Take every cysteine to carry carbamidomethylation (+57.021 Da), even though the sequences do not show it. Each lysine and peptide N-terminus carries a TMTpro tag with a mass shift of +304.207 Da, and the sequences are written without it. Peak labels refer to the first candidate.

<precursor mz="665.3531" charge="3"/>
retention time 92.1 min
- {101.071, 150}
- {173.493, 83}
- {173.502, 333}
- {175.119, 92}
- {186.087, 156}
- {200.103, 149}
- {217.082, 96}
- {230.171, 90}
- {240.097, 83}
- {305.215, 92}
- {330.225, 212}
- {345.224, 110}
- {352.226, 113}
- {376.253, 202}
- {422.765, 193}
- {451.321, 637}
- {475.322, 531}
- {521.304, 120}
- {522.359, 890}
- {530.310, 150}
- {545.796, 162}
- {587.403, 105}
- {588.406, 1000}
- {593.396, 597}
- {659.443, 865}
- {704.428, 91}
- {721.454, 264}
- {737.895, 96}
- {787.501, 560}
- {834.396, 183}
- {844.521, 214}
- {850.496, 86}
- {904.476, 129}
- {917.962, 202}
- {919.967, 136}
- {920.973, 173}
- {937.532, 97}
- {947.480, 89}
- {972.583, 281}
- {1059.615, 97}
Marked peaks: 101.07 imm. Q, 175.12 y1, 305.22 whole tag, 345.22 y3, 545.80 b7^2, 904.48 y8
Best hit: RDVQATDTSIEELGR (tentative)
Precursor neutral mass: 1993.037 Da
Further peaks fit a co-eluting peptide: AVLAQGQSSEQAAK (3+), giving 451.32 y1, 475.32 b2, 522.36 y2, 588.41 b3, 593.40 y3, 659.44 b4, 721.45 y4, 787.50 b5, 844.52 b6, 850.50 y5, 937.53 y6, 972.58 b7, 1059.62 b8

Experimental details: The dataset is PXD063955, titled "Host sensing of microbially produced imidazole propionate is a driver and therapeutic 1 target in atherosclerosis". Species: Mus musculus. The study tests whether the microbial metabolite imidazole propionate (ImP) drives atherosclerosis through the imidazoline-1 receptor in myeloid cells. Mouse bone marrow-derived macrophages and embryonic fibroblasts were treated in vitro with or without ImP (10 µM), with or without the receptor antagonist AGN192403, for 3 h, then analysed by proteomics and phosphoproteomics. Proteins were digested with trypsin. Acquisition: HCD on Orbitrap Fusion.